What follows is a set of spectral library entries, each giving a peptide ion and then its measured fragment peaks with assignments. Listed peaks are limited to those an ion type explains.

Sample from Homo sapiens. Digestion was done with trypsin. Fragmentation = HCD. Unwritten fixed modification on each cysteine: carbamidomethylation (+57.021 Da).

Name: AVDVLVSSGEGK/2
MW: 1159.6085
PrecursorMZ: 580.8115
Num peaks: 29
102.055 11 Imm-E
129.102 77 y1-H2O
130.086 27 y1-NH3
143.118 100 a2
147.113 43 y1
171.113 60 b2
186.123 11 y2-H2O
187.108 30 y2-NH3
204.134 15 y2
213.160 6 VL internal
215.102 20 VD internal
226.083 10 GEG-H2O internal
244.092 14 GEG internal
258.145 8 a3
286.139 85 b3
315.168 7 y3-H2O
328.187 16 DVL internal
333.177 6 y3
357.213 22 a4
385.209 26 b4
390.200 13 y4
427.253 8 VDVL internal
477.229 21 y5
498.293 12 b5
564.261 67 y6
663.330 67 y7
776.414 67 y8
875.481 17 y9
990.508 80 y10
Conf.: secure, 99%

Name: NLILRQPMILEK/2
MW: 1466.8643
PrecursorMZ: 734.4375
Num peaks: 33
101.071 35 Imm-Q
102.055 11 Imm-E
129.102 71 y1-H2O
130.086 48 y1-NH3
147.113 97 y1
200.139 70 a2
228.134 51 b2
258.144 69 y2-H2O
276.155 56 y2
341.217 29 b3
369.736 8 b6 2+
389.239 61 y3
418.260 18 b7 2+
483.781 26 b8 2+
502.322 18 y4
540.323 19 b9 2+
610.404 20 b5
620.875 11 y10 2+
725.438 15 precursor-H2O 2+
725.930 19 precursor-NH3 2+
738.460 28 b6
841.449 7 y7-NH3
966.555 59 b8
1014.577 10 y8
1051.644 43 a9
1079.637 100 b9
1110.625 6 y9-NH3
1127.657 26 y9
1164.727 28 a10
1192.721 58 b10
1223.723 5 y10-NH3
1240.742 23 y10
1321.767 53 b11
Conf.: secure, 99%